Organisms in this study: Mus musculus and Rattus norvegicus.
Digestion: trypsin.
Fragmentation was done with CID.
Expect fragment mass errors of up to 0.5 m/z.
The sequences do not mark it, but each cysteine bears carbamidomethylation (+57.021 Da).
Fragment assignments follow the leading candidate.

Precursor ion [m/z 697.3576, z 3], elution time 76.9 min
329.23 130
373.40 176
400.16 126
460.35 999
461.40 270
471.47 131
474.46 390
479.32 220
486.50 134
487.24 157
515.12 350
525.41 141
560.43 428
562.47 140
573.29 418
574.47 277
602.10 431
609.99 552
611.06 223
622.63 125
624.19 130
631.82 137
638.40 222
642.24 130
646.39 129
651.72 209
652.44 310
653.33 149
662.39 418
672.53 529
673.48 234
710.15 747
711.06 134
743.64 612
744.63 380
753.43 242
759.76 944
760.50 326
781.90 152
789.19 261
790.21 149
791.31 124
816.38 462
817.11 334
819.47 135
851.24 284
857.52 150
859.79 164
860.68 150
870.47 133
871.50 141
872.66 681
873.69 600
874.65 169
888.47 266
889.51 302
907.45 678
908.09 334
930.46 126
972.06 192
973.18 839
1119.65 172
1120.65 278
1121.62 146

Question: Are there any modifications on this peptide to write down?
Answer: No, nothing to report.

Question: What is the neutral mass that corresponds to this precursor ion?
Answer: First m/z − 1.00728, then × 3: 2089.051 Da.

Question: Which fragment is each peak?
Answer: 329.23 [b3-H2O], 373.40 [y3], 400.16 [b4-H2O], 460.35 [y4], 461.40 [y4 M+1], 486.50 [y9^2+], 560.43 [b10^2+], 573.29 [y5], 602.10 [y11^2+], 609.99 [b11^2+], 651.72 [y12^2+], 672.53 [y6], 673.48 [y6 M+1], 710.15 [b13^2+], 743.64 [y7], 744.63 [y7 M+1], 759.76 [b14^2+], 789.19 [b7], 790.21 [b7 M+1], 816.38 [b15^2+], 859.79 [b16^2+], 870.47 [b8-H2O], 872.66 [y8 or y16^2+], 888.47 [b8], 1119.65 [b10]

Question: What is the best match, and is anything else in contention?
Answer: ECGAEELVCAVEAVISLLK - 99%

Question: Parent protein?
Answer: Protein unc-79 homolog (Unc79, Q0KK59, Mus musculus), residues 436 to 454; it is shared, with other genes numbering 1.

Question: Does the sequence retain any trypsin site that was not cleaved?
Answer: Missed sites: 0.